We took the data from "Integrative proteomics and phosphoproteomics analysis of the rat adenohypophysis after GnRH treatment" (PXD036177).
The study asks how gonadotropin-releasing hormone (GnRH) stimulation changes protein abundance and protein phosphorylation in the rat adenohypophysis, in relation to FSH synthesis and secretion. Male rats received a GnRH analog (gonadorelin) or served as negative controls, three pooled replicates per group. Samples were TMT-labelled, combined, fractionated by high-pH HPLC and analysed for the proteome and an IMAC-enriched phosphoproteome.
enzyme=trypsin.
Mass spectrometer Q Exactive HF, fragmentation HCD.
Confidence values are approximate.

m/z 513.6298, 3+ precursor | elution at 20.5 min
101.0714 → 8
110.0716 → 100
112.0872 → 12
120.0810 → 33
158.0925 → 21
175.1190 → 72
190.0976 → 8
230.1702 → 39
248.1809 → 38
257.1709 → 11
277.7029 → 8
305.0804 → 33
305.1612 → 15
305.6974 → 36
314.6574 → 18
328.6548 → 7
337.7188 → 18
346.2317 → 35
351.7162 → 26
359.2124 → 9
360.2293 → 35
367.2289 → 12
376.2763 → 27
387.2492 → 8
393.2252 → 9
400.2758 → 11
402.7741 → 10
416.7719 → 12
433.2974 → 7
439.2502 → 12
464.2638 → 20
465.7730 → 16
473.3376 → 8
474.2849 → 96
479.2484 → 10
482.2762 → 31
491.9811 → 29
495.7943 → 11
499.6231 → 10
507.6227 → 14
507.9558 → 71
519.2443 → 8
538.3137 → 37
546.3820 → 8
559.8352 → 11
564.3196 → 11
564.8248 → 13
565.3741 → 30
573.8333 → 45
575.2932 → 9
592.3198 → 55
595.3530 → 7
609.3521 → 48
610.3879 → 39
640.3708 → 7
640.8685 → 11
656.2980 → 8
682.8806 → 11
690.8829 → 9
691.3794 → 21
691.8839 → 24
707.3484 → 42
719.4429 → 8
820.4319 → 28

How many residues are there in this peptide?
Its length is 11 residues.

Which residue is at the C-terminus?
It is arginine (R).

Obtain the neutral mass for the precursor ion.
Subtract 1.00728 from the m/z and multiply the result by 3: 1537.868 Da.

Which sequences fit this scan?
[+229.1629]-RPVHLDQAAFR
Chance of being right: 99%

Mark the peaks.
immonium Q 101.07
immonium H 110.07
immonium R-NH3 112.09
immonium F 120.08
y1-NH3 158.09
y1 175.12
intact tag 230.17
y2-NH3 305.16
b4-NH3++ 351.72
b4++ 360.23
y3 393.23
b5++ 416.77
y4 464.26
b6-NH3++ 465.77
b6++ 474.28
y8++ 479.25
prec-H2O+++ 507.62
prec-NH3+++ 507.96
b7++ 538.31
b8-H2O++ 564.82
b8++ 573.83
y5-NH3 575.29
y5 592.32
b9++ 609.35
b10++ 682.88
y6 707.35
y7 820.43

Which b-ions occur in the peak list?
b4, b5, b6, b7, b8, b9 and b10.

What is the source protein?
5'-3' exoribonuclease (Xrn2, A6K799), residues 806 to 816 (other genes whose proteins hold it: 1).

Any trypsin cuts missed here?
No site was missed.